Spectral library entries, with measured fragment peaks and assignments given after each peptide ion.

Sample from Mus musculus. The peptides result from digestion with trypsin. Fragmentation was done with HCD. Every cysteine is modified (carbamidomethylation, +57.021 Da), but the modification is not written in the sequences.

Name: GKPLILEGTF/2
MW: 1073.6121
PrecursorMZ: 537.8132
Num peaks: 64
104.053 64
120.081 91 F immonium
129.066 6
129.102 86
130.086 9
131.081 6
136.076 7
159.076 10
166.086 100 y1
169.097 7 b2-NH3
169.133 7
175.108 8
175.118 11
183.149 22
185.092 8
186.123 34 b2
196.144 38
197.128 26
199.180 5
203.102 8
211.144 38
214.155 76
215.139 10
224.139 45
225.123 8
227.175 6
230.077 25
242.149 38
243.134 15
246.127 6
249.123 6 y2-H2O
267.133 16 y2
274.121 5
274.187 8
297.126 33
298.139 6
305.570 13
306.143 16 y3-H2O
324.155 7 y3
324.227 43 internal PLI
355.178 16
356.163 9
373.189 10
401.202 7 internal LEGT
409.317 5
417.175 5
419.242 9
425.275 9
436.250 9
437.311 12 internal PLIL
492.317 8 b5-NH3
509.344 10 b5
516.314 6
520.258 25
534.269 8
548.271 7 y5-H2O
566.355 10 internal PLILE
629.399 11
663.312 17
734.349 24
758.437 12
847.431 9
871.525 11
872.517 5
Conf.: firm, 99%

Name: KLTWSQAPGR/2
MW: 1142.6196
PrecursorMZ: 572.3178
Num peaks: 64
100.270 2
101.071 3 Q immonium
101.108 3 a1
102.056 9
102.973 2
110.072 7
120.081 22
129.066 5
129.102 100
135.122 19
152.034 2
155.081 2 internal PG
159.091 3 W immonium
166.086 16
169.061 8
171.076 3
175.119 15 y1
185.128 6
186.087 10
197.165 10
213.445 9
224.176 6 b2-H2O
225.159 5 b2-NH3
226.154 5
228.134 2
231.097 6
231.112 2
242.186 14 b2
260.139 2 internal TW-CO
277.118 11
283.176 2
288.134 3 internal TW
305.556 4
305.577 9
312.166 9 y3-NH3
329.194 14 y3
343.234 3 b3
365.695 3
400.230 10 y4
432.222 2
521.228 3
528.289 10 y5
554.797 2
563.310 6 precursor-H2O 2+
591.320 2
615.321 35 y6
678.351 4
714.360 3
730.381 7
749.386 6
755.417 2
756.415 6
770.890 9
771.464 2
801.399 34 y7
850.435 2
884.433 2 y8-H2O
900.462 3
902.448 70 y8
907.409 6
979.480 3
1008.458 5
1015.531 31 y9
1145.556 2
Conf.: firm, 99%

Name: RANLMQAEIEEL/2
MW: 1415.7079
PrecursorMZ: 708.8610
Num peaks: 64
101.071 7 Q immonium
101.603 5
102.055 27 E immonium
104.053 7 M immonium
110.072 4
120.081 6
129.102 6
132.102 30 y1
135.122 2
136.075 11
147.113 4
197.128 18
200.139 5
201.087 14 internal AE
201.123 6
203.066 2
213.087 6
213.929 4
215.139 13
225.123 5
229.118 4
231.097 5 internal EE-CO
234.144 4
241.082 19 internal EE-H2O
242.150 5
243.134 75 y2-H2O
246.127 4
259.092 20 internal EE
261.144 5 y2
293.660 4
298.139 7
305.557 4
305.578 4
314.171 4 internal AEI
329.145 2 internal QAE
335.192 6
354.164 7
357.688 14 b6 2+
372.175 14 y3-H2O
393.207 17 b7 2+
427.277 5 a4
455.271 9 b4
457.729 6 b8 2+
519.314 5
558.316 2 a5
586.313 18 b5
618.384 4
686.375 5 a6
714.370 25 b6
746.440 5
757.411 10 a7
785.407 26 b7
798.400 3
886.455 16 a8
897.423 2 b8-NH3
914.448 100 b8
973.568 5
999.543 12 a9
1027.534 23 b9
1101.623 2
1128.584 13 a10
1156.575 25 b10
1257.617 2 a11
1285.616 6 b11
Conf.: firm, 99%

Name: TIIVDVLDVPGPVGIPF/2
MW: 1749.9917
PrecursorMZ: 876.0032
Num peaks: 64
155.081 2 internal PG
166.086 1 y1
169.133 4
185.164 2 internal IV-CO
187.107 1 internal VD-CO
187.144 7 a2
197.128 2 b2-H2O
213.160 1 internal IV
215.102 1 internal VD
215.139 10 b2
252.134 1 internal PGP
254.149 3 internal VPG
263.138 100 y2
269.160 1
296.196 1
298.139 1
305.567 2
310.212 1 b3-H2O
314.171 2 internal VDV
316.149 1
323.207 7
328.186 7 internal IVD
328.222 8 b3
339.238 2
351.202 10 internal VPGP
367.233 2 internal PVGI
380.228 3
396.261 1
399.259 1
408.223 18 internal PGPVG
409.277 1 b4-H2O
411.223 5
424.254 1
427.254 4 internal IVDV
427.291 4 b4
429.233 3
441.270 2 internal IIVD
443.213 2 internal DVLD
493.312 14
510.292 4
521.307 24 internal PGPVGI
524.307 6 b5-H2O
528.304 3
540.339 2
542.279 4
542.318 8 b5
620.373 2
623.375 8 b6-H2O
625.318 1
641.389 6 b6
643.328 1
655.362 2
724.386 1
736.463 2 b7-H2O
738.401 3
754.481 2
756.412 2
783.439 6 y8
837.471 3
851.486 2 b8-H2O
855.483 1
869.495 6 b8
950.555 2 b9-H2O
968.567 1 b9
Conf.: firm, 99%